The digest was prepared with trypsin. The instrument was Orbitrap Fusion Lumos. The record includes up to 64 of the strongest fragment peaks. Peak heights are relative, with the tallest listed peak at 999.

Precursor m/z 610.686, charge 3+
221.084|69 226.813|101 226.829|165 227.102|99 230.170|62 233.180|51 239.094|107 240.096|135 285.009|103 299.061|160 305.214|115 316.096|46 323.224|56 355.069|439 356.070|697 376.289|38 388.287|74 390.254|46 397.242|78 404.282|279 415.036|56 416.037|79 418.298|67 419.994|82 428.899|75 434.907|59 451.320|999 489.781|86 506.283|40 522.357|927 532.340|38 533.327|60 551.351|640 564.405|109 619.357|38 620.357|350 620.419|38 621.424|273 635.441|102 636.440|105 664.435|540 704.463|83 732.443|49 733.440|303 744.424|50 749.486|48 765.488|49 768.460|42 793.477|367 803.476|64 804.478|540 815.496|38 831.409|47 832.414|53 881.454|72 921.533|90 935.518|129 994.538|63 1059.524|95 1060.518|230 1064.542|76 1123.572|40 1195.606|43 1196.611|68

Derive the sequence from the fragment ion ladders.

Precursor (3+) at m/z 610.686: neutral mass 1829.036 Da.

y ions in order from the C-terminus, measured from water plus a proton (19.018):
y1 451.320: +432.302 = K(+304.21)
y2 522.357: +71.037 = A
y3 635.441: +113.084 = L/I
y4 749.486: +114.045 = N
The whole peptide (MH+) lies 1080.56 above the last y ion, matching residues not identified by this step

b series (read from the N-terminus; start 1.007, a proton):
b1 404.282: +403.275 = V with the terminal +304.21
b2 551.351: +147.069 = F
b3 664.435: +113.084 = L/I
b4 793.477: +129.042 = E
b5 921.533: +128.056 = Q
b? 1195.606: +274.073 = possibly C(+57.02) + N
Last b ion to MH+ minus water: 616.43 = residues not identified by this step

From b 921.533, y 749.486 and the neutral mass: 160.03 = tentatively C(+57.02)

So far the sequence reads [+304.2071]-VFLEQ[gap 160.03]NLAK[+304.2071], with masses in place of the unread parts. L stands for leucine or isoleucine, which have the same mass.

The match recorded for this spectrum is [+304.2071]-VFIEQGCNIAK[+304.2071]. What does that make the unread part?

Gap 160.03 -> GC (160.031)
Total: 1829.037 Da calculated, 1829.036 Da from the precursor.

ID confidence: confident, 99%
Peak identities:
m/z 305.214: tag ion
m/z 376.289: a1
m/z 404.282: b1
m/z 451.320: y1
m/z 522.357: y2
m/z 551.351: b2
m/z 635.441: y3
m/z 636.440: a3
m/z 664.435: b3
m/z 749.486: y4
m/z 765.488: a4
m/z 793.477: b4
m/z 921.533: b5
m/z 1064.542: b7-NH3
m/z 1195.606: b8